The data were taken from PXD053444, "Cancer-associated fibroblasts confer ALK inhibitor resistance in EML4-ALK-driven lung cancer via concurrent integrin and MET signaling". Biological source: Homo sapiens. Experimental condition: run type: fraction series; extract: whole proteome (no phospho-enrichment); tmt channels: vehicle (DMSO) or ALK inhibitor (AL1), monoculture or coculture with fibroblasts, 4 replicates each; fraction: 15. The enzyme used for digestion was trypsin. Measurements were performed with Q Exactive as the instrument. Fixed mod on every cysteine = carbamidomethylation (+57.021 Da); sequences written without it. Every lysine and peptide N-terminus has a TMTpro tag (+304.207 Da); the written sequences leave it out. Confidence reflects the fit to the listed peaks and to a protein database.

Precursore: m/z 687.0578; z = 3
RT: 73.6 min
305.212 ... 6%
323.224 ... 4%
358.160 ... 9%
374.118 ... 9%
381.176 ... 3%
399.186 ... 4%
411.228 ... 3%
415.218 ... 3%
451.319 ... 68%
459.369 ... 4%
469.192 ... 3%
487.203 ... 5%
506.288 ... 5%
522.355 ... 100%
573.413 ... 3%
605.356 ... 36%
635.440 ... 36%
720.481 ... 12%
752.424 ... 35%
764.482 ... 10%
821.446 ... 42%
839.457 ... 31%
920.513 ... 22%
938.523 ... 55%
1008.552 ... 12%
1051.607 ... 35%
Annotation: 451.319 = y1, 522.355 = y2, 635.440 = y3, 764.482 = y4, 1008.552 = y6, 506.288 = b2, 605.356 = b3, 752.424 = b4, 839.457 = b5, 938.523 = b6, 1051.607 = b7, 821.446 = b5-H2O, 920.513 = b6-H2O, 358.160 = int LDE, 374.118 = int DEE, 415.218 = int SVLD, 487.203 = int LDEE, 305.212 = tag ion
Candidate sequences:
1) NSVFSVLDEEIAK | 0.99
Modifications: only the fixed ones | Chemical formula: C80[13C]14H153N17[15N]4O29 | Theoretical neutral mass: 2058.1494 Da | Precursor error: +1.0 ppm | Matched intensity: 93% | Cleavages seen: 10 of 12 | Protein match: Microtubule-actin cross-linking factor 1, isoforms 1/2/3/4/5 (MACF1, Q9UPN3) | Protein positions: 1211-1223 | Organism: Homo sapiens | Precursor neutral mass: 2058.152 Da